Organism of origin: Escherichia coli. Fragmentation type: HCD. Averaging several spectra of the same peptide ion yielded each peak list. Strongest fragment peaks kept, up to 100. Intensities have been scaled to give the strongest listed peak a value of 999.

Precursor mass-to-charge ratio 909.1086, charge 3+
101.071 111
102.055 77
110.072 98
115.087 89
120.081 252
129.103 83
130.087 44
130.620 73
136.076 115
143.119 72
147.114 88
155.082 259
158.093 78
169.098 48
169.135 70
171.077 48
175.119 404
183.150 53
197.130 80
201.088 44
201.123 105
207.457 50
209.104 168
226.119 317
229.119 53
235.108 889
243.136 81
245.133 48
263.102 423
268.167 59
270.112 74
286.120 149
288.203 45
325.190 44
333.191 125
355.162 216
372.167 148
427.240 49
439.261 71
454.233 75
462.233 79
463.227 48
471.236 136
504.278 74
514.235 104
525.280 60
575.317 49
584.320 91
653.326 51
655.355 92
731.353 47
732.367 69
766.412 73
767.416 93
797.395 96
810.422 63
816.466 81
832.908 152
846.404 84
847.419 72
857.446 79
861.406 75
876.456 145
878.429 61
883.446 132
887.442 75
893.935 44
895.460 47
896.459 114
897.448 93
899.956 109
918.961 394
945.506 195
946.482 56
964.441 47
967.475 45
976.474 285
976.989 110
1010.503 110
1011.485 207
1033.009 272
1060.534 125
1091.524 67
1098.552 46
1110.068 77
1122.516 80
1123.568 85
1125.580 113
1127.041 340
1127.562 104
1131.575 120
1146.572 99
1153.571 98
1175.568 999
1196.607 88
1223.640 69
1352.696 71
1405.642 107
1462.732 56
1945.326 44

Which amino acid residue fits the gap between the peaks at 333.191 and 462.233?
The spacing of 129.042 matches glutamate (E), whose residue mass is 129.043.

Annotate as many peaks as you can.
y1 = 175.12 | y3 = 333.19 | y4 = 462.23 | y5 = 575.32 | y7 = 816.47 | y8 = 945.51 | y10 = 1153.57 | y15^2 = 797.40 | y16^2 = 832.91 | y17^2 = 883.45 | y18^2 = 918.96 | y19^2 = 976.47 | y20^2 = 1033.01 | y21^2 = 1098.55 | y22^2 = 1127.04 | y23^2 = 1175.57 | b2 = 263.10 | y1-NH3 = 158.09 | y13-NH3 = 1462.73 | y13-H2O^2 = 731.35 | y19-H2O^2 = 967.48 | y24-NH3^2 = 1223.64 | a2 = 235.11 | internal PG = 155.08 | internal LD-CO = 201.12 | internal LD = 229.12 | internal LE = 243.14 | internal ML = 245.13 | internal LPG = 268.17 | internal PGM = 286.12 | internal PGMLD = 514.24 | imm Q = 101.07 | imm E = 102.06 | imm F = 120.08 | y19^2+i = 976.99

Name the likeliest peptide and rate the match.
1) DFLPGMLDATAGGVVQADEQLLESAR with a sodium ion in place of a proton (+21.982 Da); the site is not settled: very high

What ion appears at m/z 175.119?
m/z: 175.119 | Ion: y1 | Description: the last residue (R), charge 1+

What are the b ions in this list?
b2.

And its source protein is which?
Uncharacterized Nudix hydrolase YfcD (yfcD, P65556), residues 61 to 86.